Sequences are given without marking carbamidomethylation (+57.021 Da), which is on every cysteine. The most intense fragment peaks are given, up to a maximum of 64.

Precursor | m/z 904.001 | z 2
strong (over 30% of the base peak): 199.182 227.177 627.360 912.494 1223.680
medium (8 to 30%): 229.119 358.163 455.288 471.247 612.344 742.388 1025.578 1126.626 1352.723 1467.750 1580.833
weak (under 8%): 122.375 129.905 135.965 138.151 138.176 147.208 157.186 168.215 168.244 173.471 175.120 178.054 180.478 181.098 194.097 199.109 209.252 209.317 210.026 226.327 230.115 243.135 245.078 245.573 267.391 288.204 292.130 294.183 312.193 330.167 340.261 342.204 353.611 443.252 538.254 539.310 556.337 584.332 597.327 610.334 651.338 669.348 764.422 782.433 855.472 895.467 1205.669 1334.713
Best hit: LILDEPTIGLDPNQIR, probability 0.99
Modifications: none
Explained intensity: 87%
Bonds covered: 12 of 15
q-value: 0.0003
Taxon: Kuenenia stuttgartiensis
Measured neutral mass: 1805.987 Da
Specificity: one end was not made by the enzyme
Ions assigned: 1223.680 (y11), 627.360 (y5), 912.494 (y8), 227.177 (b2), 199.182 (a2), 358.163 (internal-LDE), 471.247 (internal-ILDE), 1467.750 (y13), 742.388 (y6), 612.344 (y11^2+), 1025.578 (y9), 1126.626 (y10), 1352.723 (y12), 229.119 (internal-LD), 1580.833 (y14), 455.288 (b4), 584.332 (b5), 855.472 (y7), 597.327 (internal-PTIGLD), 175.120 (y1), 556.337 (a5), 245.078 (internal-DE), 342.204 (internal-ILD), 340.261 (b3), 764.422 (b7-H2O), 199.109 (internal-PT), 782.433 (b7), 294.183 (internal-PTI-H2O), 1205.669 (y11-H2O), 610.334 (y5-NH3), 288.204 (y2), 1334.713 (y12-H2O), 181.098 (internal-PT-H2O), 312.193 (internal-PTI), 895.467 (y8-NH3)

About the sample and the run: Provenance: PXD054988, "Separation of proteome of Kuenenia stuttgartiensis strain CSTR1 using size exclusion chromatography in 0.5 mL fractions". The sample is from Candidatus Kuenenia stuttgartensis. Conditions of this sample: run type: fraction series; strain: CSTR1; material: cell extract; extract: size exclusion fraction F3 (0.5 mL); fraction: F3. The proteins were cleaved with trypsin. Instrument: Orbitrap Fusion (fragmentation by HCD).